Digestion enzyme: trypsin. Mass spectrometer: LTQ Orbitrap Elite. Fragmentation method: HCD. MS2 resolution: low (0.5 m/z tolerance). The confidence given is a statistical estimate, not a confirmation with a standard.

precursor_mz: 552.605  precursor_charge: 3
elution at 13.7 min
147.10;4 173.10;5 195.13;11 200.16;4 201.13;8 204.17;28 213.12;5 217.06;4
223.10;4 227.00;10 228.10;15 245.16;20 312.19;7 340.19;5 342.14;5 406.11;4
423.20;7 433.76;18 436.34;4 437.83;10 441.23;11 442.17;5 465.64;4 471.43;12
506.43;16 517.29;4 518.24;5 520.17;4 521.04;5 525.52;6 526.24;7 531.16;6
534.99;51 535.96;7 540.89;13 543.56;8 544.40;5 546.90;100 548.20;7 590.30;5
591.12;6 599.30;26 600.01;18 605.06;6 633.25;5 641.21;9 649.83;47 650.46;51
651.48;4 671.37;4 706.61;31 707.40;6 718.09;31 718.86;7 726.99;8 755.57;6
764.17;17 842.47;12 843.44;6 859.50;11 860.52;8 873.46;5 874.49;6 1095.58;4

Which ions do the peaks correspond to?
147.10 [y1], 204.17 [y2], 406.11 [y4], 874.49 [y8], 437.83 [y8^2], 506.43 [y9^2], 534.99 [y10^2], 599.30 [y11^2], 649.83 [y12^2], 433.76 [y12^3], 706.61 [y13^2], 471.43 [y13^3], 764.17 [y14^2], 245.16 [b2], 726.99 [b13^2], 227.00 [b2-H2O], 340.19 [b3-H2O], 718.09 [b13-H2O^2], 217.06 [a2], 441.23 [b8^2 or b4-H2O], 546.90 [precursor-H2O^3]

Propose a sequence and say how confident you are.
1. EDITEGHVNRVSDGK 99%

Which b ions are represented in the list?
b2 and b13.

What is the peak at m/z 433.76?
m/z 433.76 is assigned as y12^3, that is, the last 12 residues (TEGHVNRVSDGK), charge 3+.

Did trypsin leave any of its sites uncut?
The sequence shows 1: after R10.

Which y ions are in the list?
y1, y2, y4, y8, y9, y10, y11, y12, y13 and y14.